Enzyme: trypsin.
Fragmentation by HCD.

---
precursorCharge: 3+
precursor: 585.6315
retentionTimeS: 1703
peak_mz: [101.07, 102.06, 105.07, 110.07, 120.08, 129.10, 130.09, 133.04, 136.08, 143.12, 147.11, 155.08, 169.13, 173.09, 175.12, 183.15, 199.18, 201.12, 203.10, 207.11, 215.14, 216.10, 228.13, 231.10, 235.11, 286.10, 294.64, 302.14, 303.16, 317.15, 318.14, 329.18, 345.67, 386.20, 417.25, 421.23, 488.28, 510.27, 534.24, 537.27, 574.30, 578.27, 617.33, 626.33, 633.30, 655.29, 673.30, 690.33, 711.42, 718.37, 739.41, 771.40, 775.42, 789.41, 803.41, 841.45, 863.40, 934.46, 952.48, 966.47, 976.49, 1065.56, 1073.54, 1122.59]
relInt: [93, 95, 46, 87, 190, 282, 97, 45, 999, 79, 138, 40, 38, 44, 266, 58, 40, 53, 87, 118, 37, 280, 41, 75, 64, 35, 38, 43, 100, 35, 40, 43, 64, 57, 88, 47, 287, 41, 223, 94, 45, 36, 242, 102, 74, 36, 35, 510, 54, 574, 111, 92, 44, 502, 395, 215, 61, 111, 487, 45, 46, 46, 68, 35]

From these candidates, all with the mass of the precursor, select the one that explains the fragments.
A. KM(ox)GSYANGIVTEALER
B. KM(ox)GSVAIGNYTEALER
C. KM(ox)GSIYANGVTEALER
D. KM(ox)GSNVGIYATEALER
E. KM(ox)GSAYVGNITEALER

Answer: D

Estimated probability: 0.99
Explained peaks: 175.12: y1 | 417.25: y3 | 488.28: y4 | 617.33: y5 | 718.37: y6 | 789.41: y7 | 952.48: y8 | 1065.56: y9 | 1122.59: y10 | 534.24: b5 | 633.30: b6 | 317.15: b6²⁺ | 690.33: b7 | 345.67: b7²⁺ | 803.41: b8 | 966.47: b9 | 771.40: y7-H2O | 386.20: y7-H2O²⁺ | 934.46: y8-H2O | 626.33: b7-CH4SO | 673.30: b7-NH3 | 739.41: b8-CH4SO | 775.42: a8 | 155.08: int AT-H2O | 173.09: int AT | 203.10: int TE-CO | 207.11: int YA-CO | 231.10: int TE | 235.11: int YA | 302.14: int ATE | 102.06: E immonium | 136.08: Y immonium